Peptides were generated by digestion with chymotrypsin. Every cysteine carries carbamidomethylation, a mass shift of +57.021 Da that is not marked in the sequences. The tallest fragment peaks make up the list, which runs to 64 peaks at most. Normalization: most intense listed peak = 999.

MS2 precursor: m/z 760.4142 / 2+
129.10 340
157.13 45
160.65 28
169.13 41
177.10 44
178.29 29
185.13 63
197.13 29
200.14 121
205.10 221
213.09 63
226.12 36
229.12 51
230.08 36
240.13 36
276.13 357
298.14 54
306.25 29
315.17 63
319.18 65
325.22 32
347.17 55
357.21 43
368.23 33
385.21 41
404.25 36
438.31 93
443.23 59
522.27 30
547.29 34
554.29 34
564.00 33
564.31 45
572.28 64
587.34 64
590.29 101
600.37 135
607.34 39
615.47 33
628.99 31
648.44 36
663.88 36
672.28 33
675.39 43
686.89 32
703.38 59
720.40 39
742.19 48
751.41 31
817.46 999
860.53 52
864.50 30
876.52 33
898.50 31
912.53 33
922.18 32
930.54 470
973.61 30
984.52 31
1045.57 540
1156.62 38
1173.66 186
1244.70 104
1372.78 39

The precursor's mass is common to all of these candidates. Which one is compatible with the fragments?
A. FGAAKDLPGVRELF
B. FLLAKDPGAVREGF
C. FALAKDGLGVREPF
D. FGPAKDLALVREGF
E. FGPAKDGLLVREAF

Candidate A.

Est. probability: 99%
Matched peaks: 177.10 (a(2)), 200.14 (internal-AK), 205.10 (b(2)), 229.12 (internal-DL), 276.13 (b(3)), 315.17 (internal-AKD), 319.18 (a(4)), 347.17 (b(4)), 357.21 (internal-KDL), 547.29 (y(4)-NH3), 564.31 (y(4)), 572.28 (b(6)-H2O), 587.34 (y(10)^2+), 590.29 (b(6)), 675.39 (a(7)), 686.89 (y(13)^2+), 703.38 (b(7)), 720.40 (y(6)), 751.41 (p-H2O^2+), 817.46 (y(7)), 912.53 (y(8)-H2O), 930.54 (y(8)), 1045.57 (y(9)), 1173.66 (y(10)), 1244.70 (y(11))